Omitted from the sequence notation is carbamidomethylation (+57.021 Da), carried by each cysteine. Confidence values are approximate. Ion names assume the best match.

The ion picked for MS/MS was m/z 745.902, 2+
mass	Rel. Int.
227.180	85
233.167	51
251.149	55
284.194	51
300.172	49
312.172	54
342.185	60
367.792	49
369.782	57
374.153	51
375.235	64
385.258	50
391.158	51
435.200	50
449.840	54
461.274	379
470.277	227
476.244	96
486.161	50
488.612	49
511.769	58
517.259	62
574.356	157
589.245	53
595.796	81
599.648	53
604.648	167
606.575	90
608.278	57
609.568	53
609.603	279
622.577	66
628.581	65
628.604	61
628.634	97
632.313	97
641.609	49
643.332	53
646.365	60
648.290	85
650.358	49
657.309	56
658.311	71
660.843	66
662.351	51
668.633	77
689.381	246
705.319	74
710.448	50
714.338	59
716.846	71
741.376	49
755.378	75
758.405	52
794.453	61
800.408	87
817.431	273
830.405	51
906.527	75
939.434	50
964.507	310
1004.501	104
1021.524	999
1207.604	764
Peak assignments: 284.194 b3; 391.158 internal-FQD; 461.274 y4; 470.277 b4; 574.356 y5; 595.796 y10-NH3(2+); 660.843 y11(2+); 689.381 y6; 800.408 y7-NH3; 817.431 y7; 964.507 y8; 1004.501 y9-NH3; 1021.524 y9; 1207.604 y10
Peptide candidates:
1. GLLWGFQDLSLNK, firm, 99%
PTMs: none; Elemental formula: C70H107N17O19; Calculated mass: 1489.7929 Da; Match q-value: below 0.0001; Taxon: Bos taurus; Neutral mass: 1489.789 Da

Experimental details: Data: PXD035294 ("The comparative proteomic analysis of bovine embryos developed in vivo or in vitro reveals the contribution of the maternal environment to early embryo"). Species: Bos taurus. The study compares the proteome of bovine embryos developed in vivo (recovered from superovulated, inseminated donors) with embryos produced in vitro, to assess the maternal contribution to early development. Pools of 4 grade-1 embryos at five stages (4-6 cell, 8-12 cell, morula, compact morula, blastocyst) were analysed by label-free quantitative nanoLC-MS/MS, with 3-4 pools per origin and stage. The protease here was trypsin. The mass spectrometer used for acquisition was timsTOF.